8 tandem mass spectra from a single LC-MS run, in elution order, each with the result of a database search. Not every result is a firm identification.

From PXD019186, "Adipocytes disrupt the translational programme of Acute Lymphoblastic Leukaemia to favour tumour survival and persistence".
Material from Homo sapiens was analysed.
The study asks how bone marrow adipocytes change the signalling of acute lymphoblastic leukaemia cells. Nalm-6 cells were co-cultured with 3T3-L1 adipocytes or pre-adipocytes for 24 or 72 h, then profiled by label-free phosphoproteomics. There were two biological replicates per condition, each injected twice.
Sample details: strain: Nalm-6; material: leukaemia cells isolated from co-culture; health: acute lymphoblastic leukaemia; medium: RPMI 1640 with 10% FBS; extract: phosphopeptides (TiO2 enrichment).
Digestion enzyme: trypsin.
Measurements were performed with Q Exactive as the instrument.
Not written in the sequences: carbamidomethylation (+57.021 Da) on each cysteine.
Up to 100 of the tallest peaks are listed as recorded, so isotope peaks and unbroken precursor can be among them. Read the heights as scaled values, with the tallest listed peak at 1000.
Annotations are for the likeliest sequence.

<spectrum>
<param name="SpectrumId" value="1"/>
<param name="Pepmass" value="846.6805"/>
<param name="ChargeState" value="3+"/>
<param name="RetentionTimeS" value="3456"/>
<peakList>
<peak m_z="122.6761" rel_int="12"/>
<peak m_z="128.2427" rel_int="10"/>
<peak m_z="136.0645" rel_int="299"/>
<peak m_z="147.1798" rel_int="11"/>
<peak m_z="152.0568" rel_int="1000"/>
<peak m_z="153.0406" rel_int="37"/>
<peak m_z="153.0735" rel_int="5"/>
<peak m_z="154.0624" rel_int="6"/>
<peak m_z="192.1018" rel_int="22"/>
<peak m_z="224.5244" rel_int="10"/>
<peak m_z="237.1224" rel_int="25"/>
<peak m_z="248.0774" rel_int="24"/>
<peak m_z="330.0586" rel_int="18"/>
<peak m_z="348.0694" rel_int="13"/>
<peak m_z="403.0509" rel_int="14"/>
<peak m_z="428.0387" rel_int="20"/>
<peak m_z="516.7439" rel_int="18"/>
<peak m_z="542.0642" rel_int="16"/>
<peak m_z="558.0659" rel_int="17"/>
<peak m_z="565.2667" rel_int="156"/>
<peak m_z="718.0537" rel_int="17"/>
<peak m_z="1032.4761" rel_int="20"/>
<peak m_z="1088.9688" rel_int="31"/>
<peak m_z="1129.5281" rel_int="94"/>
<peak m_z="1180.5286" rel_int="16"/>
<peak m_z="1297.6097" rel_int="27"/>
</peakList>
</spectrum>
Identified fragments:
1032.4761: y8
516.7439: y8++
1129.5281: y9
565.2667: y9++
1297.6097: y11
237.1224: a2
Peptide: YTGEEDGAGGHS(ph)PAPPQTEECLR (confidence 0.50) or YT(ph)GEEDGAGGHSPAPPQTEECLR (confidence 0.05)
The peaks do not settle the modification site.

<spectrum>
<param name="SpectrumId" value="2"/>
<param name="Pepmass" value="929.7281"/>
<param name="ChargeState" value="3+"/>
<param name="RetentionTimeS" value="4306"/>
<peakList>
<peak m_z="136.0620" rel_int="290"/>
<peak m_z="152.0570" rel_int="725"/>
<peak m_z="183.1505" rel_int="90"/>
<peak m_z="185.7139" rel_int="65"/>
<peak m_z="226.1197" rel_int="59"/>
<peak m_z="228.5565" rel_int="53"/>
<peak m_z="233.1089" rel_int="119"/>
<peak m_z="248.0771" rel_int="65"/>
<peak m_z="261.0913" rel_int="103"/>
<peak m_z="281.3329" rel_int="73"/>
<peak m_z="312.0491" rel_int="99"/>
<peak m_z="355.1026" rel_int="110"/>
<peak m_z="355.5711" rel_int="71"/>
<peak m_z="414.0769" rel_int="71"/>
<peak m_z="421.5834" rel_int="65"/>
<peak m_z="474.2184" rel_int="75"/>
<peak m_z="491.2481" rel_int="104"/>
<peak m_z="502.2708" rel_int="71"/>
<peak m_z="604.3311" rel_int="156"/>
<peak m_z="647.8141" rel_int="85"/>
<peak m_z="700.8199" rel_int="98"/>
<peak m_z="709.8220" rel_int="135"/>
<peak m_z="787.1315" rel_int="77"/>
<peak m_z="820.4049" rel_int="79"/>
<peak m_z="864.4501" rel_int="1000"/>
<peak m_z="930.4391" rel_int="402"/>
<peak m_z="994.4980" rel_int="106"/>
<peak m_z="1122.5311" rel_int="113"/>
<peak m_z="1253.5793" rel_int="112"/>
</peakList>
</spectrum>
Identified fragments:
491.2481: y4
604.3311: y5
864.4501: y7
1122.5311: y9
1253.5793: y10
820.4049: b7
474.2184: y4-NH3
183.1505: a2
226.1197: internal PQ
261.0913: internal EM
502.2708: internal PYLQ
Peptide: LPQQDHTTTTDS(ph)EMEEPYLQESK (confidence 0.25) or LPQQDHTTTT(ph)DSEMEEPYLQESK (confidence 0.20) or LPQQDHTTT(ph)TDSEMEEPYLQESK (confidence 0.20) or LPQQDHTT(ph)TTDSEMEEPYLQESK (confidence 0.15)
The peaks do not settle the modification site.

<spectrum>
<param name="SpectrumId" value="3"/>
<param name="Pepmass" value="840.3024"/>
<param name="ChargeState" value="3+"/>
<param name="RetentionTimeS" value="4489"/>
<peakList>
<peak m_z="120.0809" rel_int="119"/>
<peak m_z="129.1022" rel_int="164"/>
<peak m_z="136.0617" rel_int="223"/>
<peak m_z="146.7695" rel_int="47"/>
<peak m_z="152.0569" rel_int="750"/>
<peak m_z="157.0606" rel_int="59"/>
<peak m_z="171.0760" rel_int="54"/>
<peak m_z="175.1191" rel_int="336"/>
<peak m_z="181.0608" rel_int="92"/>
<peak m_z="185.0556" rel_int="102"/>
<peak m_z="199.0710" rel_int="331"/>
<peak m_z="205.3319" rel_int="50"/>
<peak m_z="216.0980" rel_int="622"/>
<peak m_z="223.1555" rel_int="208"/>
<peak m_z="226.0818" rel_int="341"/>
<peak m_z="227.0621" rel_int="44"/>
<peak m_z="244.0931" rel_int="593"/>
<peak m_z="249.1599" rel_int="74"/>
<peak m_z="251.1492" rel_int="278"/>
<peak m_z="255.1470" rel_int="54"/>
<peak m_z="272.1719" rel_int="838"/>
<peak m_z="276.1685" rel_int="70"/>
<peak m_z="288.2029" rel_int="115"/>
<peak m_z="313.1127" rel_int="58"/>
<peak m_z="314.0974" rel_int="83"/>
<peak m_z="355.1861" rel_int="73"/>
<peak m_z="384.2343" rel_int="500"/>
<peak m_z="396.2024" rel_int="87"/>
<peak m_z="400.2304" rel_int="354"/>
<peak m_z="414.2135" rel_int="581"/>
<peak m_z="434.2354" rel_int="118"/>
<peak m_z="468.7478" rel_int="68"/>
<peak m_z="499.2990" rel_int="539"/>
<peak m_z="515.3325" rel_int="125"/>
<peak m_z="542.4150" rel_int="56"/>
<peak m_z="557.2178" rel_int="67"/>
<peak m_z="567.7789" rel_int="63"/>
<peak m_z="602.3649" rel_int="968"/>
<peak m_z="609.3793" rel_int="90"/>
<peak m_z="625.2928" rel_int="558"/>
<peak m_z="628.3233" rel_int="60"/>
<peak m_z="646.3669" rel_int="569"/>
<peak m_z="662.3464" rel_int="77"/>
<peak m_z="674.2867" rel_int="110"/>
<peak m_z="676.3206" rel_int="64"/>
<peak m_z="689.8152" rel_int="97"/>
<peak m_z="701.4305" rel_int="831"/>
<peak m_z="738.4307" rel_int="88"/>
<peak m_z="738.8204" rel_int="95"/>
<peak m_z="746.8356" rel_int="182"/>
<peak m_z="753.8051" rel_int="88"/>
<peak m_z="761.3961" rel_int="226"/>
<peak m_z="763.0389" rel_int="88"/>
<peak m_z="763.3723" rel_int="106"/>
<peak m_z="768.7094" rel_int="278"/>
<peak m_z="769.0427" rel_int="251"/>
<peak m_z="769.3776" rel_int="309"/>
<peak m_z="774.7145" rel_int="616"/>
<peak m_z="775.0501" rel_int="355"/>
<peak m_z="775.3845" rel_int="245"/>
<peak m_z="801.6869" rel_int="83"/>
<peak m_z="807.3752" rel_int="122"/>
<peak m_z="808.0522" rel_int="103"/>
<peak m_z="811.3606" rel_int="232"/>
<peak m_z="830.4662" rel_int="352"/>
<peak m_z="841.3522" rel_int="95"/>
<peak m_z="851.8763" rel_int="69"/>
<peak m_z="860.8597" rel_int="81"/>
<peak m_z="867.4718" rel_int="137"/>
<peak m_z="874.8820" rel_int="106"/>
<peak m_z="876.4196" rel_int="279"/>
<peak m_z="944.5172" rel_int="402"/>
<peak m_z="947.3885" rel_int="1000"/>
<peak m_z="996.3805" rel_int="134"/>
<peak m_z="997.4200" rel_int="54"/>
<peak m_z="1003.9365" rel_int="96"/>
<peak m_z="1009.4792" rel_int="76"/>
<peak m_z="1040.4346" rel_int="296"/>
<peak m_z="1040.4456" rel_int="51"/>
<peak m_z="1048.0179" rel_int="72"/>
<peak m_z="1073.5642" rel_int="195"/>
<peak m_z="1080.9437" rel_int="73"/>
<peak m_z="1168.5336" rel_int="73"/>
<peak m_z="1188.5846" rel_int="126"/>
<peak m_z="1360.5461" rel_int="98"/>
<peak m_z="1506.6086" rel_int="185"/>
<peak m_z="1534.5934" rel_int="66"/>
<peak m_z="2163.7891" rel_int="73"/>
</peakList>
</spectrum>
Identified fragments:
175.1191: y1
272.1719: y2
400.2304: y3
499.2990: y4
646.3669: y5
761.3961: y6
876.4196: y7
244.0931: b2
255.1470: y2-NH3
226.0818: b2-H2O
313.1127: b3-H2O
314.0974: b3-NH3
216.0980: a2
120.0809: Imm-F
Peptide: NESEDNKFS(ph)DDS(ph)DDDFVQPR (confidence 0.65) or NES(ph)EDNKFSDDS(ph)DDDFVQPR (confidence 0.15) or NES(ph)EDNKFS(ph)DDSDDDFVQPR (confidence 0.10)
The peaks do not settle the modification site.

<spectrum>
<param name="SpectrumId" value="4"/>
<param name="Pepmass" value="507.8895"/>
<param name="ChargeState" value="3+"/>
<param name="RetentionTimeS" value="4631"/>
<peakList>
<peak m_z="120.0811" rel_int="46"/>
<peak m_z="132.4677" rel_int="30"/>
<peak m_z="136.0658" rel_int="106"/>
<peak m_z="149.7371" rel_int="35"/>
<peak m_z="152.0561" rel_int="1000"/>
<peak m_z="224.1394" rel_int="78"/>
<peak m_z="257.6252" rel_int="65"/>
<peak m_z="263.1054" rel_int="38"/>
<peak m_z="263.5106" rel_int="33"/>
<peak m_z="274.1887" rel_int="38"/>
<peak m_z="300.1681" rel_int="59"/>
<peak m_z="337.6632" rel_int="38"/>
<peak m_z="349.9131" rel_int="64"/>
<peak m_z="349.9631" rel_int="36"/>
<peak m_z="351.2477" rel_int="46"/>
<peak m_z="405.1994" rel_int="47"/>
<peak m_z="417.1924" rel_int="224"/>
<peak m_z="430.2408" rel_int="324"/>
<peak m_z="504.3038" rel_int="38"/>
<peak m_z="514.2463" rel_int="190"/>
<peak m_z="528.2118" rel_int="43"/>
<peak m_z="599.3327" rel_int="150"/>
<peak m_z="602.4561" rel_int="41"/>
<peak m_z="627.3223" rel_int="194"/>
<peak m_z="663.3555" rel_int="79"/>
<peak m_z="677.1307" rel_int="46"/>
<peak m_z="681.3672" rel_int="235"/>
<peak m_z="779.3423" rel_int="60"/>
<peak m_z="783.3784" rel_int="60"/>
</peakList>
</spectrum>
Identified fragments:
274.1887: y2
528.2118: y4
417.1924: b3
514.2463: b4
257.6252: b4++
627.3223: b5
430.2408: y4-H3PO4
136.0658: b2-NH3++
783.3784: b7-H3PO4
599.3327: a5
Peptide: MREPLS(ph)SISS(ph)VR (confidence 0.30) or MREPLSS(ph)ISS(ph)VR (confidence 0.30) or MREPLS(ph)SIS(ph)SVR (confidence 0.20) or MREPLSS(ph)IS(ph)SVR (confidence 0.20)
The peaks do not settle the modification site.

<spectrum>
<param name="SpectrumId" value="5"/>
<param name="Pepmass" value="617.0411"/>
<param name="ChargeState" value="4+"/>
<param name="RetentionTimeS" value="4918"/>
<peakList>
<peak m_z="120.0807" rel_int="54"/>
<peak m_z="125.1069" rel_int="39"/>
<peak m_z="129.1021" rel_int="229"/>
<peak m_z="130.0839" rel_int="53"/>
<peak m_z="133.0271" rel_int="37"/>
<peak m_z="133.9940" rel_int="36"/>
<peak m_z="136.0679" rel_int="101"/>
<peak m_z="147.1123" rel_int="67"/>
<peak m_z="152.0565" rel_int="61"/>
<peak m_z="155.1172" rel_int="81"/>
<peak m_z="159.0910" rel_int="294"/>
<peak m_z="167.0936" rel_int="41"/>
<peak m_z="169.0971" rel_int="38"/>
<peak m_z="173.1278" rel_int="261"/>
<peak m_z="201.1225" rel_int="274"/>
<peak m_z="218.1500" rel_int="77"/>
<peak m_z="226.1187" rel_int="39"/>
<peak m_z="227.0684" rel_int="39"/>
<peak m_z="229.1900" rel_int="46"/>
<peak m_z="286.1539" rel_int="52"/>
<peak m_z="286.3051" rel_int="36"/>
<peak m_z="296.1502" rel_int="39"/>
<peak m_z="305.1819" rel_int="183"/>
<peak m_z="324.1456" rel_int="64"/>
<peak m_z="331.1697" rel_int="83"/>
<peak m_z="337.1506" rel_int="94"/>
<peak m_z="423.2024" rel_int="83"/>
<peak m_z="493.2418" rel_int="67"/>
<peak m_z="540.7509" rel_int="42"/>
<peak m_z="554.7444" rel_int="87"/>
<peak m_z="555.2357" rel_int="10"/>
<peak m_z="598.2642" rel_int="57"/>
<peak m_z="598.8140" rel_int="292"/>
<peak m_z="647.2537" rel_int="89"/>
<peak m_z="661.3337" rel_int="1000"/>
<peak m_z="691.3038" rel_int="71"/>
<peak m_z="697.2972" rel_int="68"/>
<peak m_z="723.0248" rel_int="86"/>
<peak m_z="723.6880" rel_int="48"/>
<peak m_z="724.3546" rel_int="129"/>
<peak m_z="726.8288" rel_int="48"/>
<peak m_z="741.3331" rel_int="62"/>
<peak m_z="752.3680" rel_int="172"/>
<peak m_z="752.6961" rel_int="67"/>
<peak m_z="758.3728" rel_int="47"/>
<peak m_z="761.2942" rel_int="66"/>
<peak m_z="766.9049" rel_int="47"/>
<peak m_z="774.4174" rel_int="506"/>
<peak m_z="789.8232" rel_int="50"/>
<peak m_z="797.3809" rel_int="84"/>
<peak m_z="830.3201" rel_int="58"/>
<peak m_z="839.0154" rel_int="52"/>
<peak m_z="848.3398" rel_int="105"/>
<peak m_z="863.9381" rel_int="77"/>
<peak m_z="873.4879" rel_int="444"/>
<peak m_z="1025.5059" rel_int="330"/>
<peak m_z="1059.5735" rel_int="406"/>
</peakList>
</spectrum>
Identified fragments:
147.1123: y1
218.1500: y2
305.1819: y3
493.2418: y5
661.3337: y7
331.1697: y7++
774.4174: y8
873.4879: y9
1059.5735: y10
598.8140: y11++
201.1225: b2
129.1021: y1-H2O
130.0839: y1-NH3
766.9049: y15-H3PO4++
863.9381: y17-H3PO4++
797.3809: b15-H3PO4++
173.1278: a2
169.0971: internal PA
226.1187: internal PAG
286.1539: internal WV
296.1502: internal HW-CO
324.1456: internal HW
159.0910: Imm-W
Peptide: LSSESHHGGS(ph)PIHWVLPAGMSAK (confidence 0.95)
Bond coverage: 10 of 22
Stretches of unproven order: L1-S2, S3-I12, P17-A18, G19-M20

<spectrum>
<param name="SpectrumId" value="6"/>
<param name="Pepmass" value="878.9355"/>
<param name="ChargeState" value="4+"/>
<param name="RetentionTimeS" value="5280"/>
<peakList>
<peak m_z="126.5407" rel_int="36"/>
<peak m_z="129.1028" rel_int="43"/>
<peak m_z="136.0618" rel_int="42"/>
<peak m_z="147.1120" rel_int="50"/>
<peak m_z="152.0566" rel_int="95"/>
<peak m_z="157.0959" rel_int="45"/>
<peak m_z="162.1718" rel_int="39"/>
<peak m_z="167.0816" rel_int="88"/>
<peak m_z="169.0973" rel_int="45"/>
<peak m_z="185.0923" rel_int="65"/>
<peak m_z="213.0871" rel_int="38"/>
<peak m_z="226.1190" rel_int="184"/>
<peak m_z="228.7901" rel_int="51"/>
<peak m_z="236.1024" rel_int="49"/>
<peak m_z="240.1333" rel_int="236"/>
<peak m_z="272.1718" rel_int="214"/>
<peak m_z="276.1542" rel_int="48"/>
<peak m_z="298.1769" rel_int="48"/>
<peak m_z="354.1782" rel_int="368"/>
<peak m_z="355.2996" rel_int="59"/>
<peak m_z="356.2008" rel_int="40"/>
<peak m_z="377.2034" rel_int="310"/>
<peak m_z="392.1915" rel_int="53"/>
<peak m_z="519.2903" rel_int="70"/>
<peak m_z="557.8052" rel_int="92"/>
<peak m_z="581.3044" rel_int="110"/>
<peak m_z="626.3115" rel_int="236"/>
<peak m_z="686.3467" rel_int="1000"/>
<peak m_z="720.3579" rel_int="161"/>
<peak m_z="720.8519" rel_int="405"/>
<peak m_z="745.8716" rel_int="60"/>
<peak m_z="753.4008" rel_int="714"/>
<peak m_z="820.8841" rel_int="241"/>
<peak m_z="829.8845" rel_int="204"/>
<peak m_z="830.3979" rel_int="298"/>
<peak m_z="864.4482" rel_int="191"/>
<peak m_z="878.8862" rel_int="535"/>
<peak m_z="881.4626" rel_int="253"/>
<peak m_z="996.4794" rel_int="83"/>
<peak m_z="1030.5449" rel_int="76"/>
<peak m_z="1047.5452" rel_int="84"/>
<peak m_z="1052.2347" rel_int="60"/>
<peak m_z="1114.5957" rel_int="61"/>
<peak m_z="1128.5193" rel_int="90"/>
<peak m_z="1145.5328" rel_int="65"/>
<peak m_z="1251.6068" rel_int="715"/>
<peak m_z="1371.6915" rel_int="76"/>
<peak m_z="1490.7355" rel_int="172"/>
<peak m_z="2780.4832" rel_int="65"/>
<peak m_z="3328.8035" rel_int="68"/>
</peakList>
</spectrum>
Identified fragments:
272.1718: y2
753.4008: y6
377.2034: y6++
881.4626: y7
996.4794: y8
1251.6068: y11
626.3115: y11++
1490.7355: y14
745.8716: y14++
1145.5328: b10
213.0871: b2-NH3
1047.5452: b10-H3PO4
157.0959: internal PS-CO
167.0816: internal PS-H2O
169.0973: internal PA
185.0923: internal PS
226.1190: internal PQ
240.1333: internal PAA
298.1769: internal PSL
354.1782: internal PQQ
581.3044: internal PQQVQ
Peptide: QTPT(ph)PPTTQLPQQVQPSLPAAPSADQPQQQPR (confidence 0.35) or QT(ph)PTPPTTQLPQQVQPSLPAAPSADQPQQQPR (confidence 0.15)
The peaks do not settle the modification site.

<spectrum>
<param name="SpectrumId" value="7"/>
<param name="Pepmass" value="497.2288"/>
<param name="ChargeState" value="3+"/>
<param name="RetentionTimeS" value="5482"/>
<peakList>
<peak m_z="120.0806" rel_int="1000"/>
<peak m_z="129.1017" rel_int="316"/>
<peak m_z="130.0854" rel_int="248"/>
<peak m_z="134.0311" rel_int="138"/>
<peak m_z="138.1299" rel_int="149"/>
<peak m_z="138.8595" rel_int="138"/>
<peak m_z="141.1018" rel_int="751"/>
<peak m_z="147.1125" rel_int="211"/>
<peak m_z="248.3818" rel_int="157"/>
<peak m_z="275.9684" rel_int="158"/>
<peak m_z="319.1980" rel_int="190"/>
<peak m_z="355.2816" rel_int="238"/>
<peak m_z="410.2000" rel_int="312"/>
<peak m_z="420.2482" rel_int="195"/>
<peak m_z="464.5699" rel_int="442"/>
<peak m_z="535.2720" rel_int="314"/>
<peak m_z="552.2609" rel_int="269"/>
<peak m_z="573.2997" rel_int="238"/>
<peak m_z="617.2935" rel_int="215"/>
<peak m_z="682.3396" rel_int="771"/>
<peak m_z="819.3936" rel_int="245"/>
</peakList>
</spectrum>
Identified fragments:
147.1125: y1
319.1980: y3
420.2482: y4
535.2720: y5
682.3396: y6
819.3936: y7
410.2000: y7++
129.1017: y1-H2O
130.0854: y1-NH3
573.2997: b6-H3PO4
464.5699: precursor-H3PO4+++
120.0806: Imm-F
Peptide: S(ph)VSGFLHFDTATK (confidence 0.65) or SVS(ph)GFLHFDTATK (confidence 0.30)
The peaks do not settle the modification site.

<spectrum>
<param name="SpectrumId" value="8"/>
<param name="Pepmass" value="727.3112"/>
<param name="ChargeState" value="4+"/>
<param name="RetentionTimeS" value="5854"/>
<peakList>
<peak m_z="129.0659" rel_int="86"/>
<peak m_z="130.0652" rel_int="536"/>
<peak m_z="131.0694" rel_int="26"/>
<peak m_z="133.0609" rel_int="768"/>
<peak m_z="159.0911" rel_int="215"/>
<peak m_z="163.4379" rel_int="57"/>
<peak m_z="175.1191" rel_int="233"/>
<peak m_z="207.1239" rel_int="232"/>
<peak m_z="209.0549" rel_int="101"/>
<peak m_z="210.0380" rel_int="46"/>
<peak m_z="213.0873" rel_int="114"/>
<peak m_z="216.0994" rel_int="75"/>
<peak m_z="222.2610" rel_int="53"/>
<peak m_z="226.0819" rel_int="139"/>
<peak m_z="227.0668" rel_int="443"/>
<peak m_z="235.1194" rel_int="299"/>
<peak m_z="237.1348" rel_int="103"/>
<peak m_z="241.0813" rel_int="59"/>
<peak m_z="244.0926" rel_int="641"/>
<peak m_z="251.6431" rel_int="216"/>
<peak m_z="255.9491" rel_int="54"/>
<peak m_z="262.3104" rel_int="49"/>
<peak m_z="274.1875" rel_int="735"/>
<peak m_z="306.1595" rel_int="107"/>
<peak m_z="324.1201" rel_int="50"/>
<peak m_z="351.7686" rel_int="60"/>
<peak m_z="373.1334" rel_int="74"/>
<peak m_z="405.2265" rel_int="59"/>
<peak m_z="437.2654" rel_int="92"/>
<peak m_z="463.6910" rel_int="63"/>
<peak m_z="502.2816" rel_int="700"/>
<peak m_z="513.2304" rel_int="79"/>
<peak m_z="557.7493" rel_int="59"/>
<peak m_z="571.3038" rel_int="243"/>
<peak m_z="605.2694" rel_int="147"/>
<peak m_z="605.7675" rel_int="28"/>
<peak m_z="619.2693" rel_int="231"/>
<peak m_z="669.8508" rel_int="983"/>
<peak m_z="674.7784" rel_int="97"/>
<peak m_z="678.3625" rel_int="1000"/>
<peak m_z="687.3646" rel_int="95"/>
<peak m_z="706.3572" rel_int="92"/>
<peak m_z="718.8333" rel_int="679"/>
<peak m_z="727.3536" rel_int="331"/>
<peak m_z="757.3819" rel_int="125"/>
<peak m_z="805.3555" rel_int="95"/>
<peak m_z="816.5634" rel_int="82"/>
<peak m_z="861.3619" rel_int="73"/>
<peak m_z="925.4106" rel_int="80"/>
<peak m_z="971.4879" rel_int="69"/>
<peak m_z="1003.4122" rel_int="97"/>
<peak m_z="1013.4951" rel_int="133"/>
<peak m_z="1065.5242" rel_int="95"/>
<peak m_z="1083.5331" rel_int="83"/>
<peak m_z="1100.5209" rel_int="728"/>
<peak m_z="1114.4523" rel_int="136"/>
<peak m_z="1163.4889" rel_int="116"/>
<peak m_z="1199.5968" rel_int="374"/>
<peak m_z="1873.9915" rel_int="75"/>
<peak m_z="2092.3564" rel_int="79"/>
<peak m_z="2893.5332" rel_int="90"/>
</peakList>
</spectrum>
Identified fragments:
175.1191: y1
306.1595: y2
405.2265: y3
502.2816: y4
251.6431: y4++
244.0926: b2
373.1334: b3
571.3038: y5-H3PO4
757.3819: y6-H3PO4
1013.4951: y9-H3PO4
1100.5209: y10-H3PO4
1199.5968: y11-H3PO4
226.0819: b2-H2O
227.0668: b2-NH3
216.0994: a2
159.0911: Imm-W
Peptide: DQEPDVHYDFEPHVSANAWS(ph)PVMR (confidence 0.90)
Bond coverage: 6 of 23
Stretches of unproven order: D1-Q2, P4-S20